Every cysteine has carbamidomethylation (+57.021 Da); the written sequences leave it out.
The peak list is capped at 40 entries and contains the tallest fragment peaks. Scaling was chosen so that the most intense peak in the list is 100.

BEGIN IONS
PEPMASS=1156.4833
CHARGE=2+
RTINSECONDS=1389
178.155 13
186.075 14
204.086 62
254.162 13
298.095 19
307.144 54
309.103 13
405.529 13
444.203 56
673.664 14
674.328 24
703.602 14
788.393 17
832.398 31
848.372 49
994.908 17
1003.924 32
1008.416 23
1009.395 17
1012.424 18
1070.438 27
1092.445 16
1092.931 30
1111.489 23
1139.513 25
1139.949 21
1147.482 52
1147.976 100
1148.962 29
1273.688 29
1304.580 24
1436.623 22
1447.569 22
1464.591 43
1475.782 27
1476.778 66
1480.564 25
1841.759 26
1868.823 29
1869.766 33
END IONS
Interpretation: RPYQEGTPCSQCPSGYHCK (90%)
Elemental formula: C95H142N30O32S3
Calculated mass: 2310.9569 Da
Error: -2.1 ppm
Bonds covered: 7 of 18
Species: Homo sapiens
Order not fixed by the main ion series: R1-P2, Y3-E5, G6-T7, P8-Q11, P13-Y16, C18-K19
Peak assignments: y2 307.144, y3 444.203, y7 848.372, y8 1008.416, y12 1480.564, b2 254.162, b5 674.328, b7 832.398, b11 1304.580, b12 1464.591, b12-NH3 1447.569, b17-NH3 2+ 994.908, prec-H2O 2+ 1147.482, prec-NH3 2+ 1147.976, int(HC) 298.095

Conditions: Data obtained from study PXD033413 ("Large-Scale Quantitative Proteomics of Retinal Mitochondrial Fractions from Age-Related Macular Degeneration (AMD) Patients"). The sample was sourced from Homo sapiens. enzyme=trypsin. Data acquired on Orbitrap Fusion Lumos.